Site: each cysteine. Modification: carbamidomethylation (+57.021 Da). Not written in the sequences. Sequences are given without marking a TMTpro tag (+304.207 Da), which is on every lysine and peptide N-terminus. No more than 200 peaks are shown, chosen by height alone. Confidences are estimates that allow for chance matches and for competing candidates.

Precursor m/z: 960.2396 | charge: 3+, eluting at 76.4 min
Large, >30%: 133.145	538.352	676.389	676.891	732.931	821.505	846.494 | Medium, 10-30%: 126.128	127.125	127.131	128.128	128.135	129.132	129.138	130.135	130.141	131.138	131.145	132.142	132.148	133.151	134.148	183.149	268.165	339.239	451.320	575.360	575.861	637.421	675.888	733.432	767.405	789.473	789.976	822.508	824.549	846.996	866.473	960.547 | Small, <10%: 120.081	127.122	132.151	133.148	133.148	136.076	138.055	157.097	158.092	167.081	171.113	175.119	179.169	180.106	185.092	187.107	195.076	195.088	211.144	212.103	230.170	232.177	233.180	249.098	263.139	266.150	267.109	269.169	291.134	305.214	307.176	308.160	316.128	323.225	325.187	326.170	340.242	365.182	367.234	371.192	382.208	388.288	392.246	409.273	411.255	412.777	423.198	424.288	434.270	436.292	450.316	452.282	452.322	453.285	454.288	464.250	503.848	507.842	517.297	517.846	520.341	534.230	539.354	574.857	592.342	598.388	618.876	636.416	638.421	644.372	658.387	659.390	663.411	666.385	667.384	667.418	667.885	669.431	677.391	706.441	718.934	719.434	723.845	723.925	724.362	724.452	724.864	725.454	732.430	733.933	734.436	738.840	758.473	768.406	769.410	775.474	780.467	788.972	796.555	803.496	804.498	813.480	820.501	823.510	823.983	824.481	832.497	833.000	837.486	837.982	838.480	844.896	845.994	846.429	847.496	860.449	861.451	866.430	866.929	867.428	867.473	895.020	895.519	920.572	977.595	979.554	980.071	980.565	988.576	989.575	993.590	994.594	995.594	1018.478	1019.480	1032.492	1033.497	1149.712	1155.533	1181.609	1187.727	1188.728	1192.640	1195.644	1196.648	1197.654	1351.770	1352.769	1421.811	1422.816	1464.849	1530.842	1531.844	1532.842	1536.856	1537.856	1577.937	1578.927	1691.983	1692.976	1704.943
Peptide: SKPLDSDILNPLGVPSVSK, probability 99%
Formula: C111[13C]21H223N25[15N]6O38 | Calculated mass: 2877.6997 Da | Mass error: -0.9 ppm | Share of listed intensity explained: 77% | Cleavages seen: 18 of 18 | Order not fixed by the main ion series: none
Ion assignments: 676.389 [b7++] | 821.505 [y5] | 676.891 [b7++ isotope] | 732.931 [b8++] | 538.352 [y2] | 133.145 [tag reporter] | 846.494 [b10++] | 575.360 [b5++] | 127.131 [tag reporter] | 128.128 [tag reporter] | 129.138 [tag reporter] | 132.148 [tag reporter] | 130.141 [tag reporter] | 133.151 [tag reporter] | 131.145 [tag reporter] | 134.148 [tag reporter] | 128.135 [tag reporter] | 451.320 [y1] | 846.996 [b10++ isotope] | 132.142 [tag reporter] | 126.128 [tag reporter] | 127.125 [tag reporter] | 129.132 [tag reporter] | 131.138 [tag reporter] | 822.508 [y5 isotope] | 268.165 [internal PLG] | 789.473 [b9++] | 733.432 [b8++ isotope] | 130.135 [tag reporter] | 637.421 [y3] | 824.549 [b2] | 183.149 [internal PL-CO] | 575.861 [b5++ isotope] | 789.976 [b9++ isotope] | 211.144 [internal PL] | 305.214 [cleaved tag] | 724.452 [y4] | 412.777 [b2++] | 977.595 [y7] | 1351.770 [b7] | 1149.712 [b5] | 803.496 [y5-H2O] | 185.092 [internal PS] | 539.354 [y2 isotope] | 367.234 [internal PLGV] | 392.246 [b1] | 677.391 [b7++ 2nd isotope] | 837.486 [b10-H2O++] | 1187.727 [y9] | 847.496 [b10++ 2nd isotope] | 517.846 [b4++] | 667.384 [b7-H2O++] | 895.020 [b11++] | 167.081 [internal PS-H2O] | 979.554 [y16++] | 382.208 [internal NPLG] | 780.467 [b9-H2O++] | 725.454 [y4 isotope] | 411.255 [y5++] | 837.982 [b10-H2O++ isotope] | 895.519 [b11++ isotope] | 838.480 [b10-H2O++ 2nd isotope] | 157.097 [internal GV] | 325.187 [internal LNP] | 1691.983 [b10] | 618.876 [b6++] | 1464.849 [b8] | 452.322 [y1 isotope] | 796.555 [a2] | 667.885 [b7-H2O++ isotope] | 733.933 [b8++ 2nd isotope] | 212.103 [internal NP] | 133.148 [tag reporter] | 1577.937 [b9] | 127.122 [tag reporter] | 1352.769 [b7 isotope] | 813.480 [y13-NH3++] | 980.071 [b13++] | 734.436 [b8++ 3rd isotope] | 1692.976 [b10 isotope] | 171.113 [internal LG] | 980.565 [b13++ isotope] | 823.510 [y5 2nd isotope] | 1578.927 [b9 isotope] | 187.107 [internal SV] | 920.572 [y6] | 706.441 [y4-H2O] | 132.151 [tag reporter] | 520.341 [y2-H2O] | 133.148 [tag reporter] | 371.192 [internal PSVS] | 326.170 [internal PLD] | 269.169 [internal PLG isotope] | 1188.728 [y9 isotope] | 804.498 [y5-H2O isotope] | 638.421 [y3 isotope] | 723.925 [b8-H2O++] | 758.473 [internal KPLD]

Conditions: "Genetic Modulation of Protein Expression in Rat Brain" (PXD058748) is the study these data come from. The specimen is from Rattus norvegicus. Sample details: material: whole brain. The protease used was trypsin. The mass spectrometer used was Orbitrap Fusion, with HCD as the fragmentation method.